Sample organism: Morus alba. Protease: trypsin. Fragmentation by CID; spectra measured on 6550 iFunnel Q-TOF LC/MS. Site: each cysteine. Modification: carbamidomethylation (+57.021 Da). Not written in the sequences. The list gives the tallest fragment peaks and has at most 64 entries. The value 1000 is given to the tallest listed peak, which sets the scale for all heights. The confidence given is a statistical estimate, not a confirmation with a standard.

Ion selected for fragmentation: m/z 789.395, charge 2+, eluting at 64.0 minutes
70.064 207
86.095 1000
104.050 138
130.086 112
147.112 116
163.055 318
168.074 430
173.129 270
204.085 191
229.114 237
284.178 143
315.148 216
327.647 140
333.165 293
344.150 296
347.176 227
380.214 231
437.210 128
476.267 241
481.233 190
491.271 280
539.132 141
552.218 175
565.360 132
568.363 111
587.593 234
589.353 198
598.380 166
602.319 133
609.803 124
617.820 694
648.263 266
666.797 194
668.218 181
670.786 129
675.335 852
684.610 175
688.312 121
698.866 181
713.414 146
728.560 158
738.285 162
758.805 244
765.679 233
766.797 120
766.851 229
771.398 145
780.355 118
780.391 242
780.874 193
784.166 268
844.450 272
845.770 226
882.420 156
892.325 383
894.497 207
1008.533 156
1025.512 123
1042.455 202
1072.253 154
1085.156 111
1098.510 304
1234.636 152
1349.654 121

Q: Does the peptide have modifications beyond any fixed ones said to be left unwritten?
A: No reportable modification.

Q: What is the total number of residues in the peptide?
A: Peptide length = 14 residues.

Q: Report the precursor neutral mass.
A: 1576.775 Da. Working: subtract the proton mass 1.00728 from the m/z, then multiply by 2.

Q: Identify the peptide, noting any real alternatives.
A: LDDPENASFLESIK - 90%

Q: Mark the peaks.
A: 70.064 -> imm P | 86.095 -> imm L/I | 130.086 -> y1-NH3 | 147.112 -> y1 | 229.114 -> b2 | 344.150 -> b3 | 476.267 -> y4 | 589.353 -> y5 | 617.820 -> y11++ | 675.335 -> y12++ | 738.285 -> b7-NH3 | 780.391 -> precursor-H2O++ | 780.874 -> precursor-NH3++ | 894.497 -> y8 | 1008.533 -> y9 | 1234.636 -> y11 | 1349.654 -> y12

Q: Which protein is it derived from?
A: UBA and UBX domain-containing protein (L484_014152, W9RY20, Morus notabilis), residues 131 to 144.

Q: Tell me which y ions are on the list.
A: y1, y4, y5, y8, y9, y11 and y12.

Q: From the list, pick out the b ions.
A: b2 and b3.

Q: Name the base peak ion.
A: Identity of m/z 86.095: imm L/I - the immonium ion of leucine or isoleucine.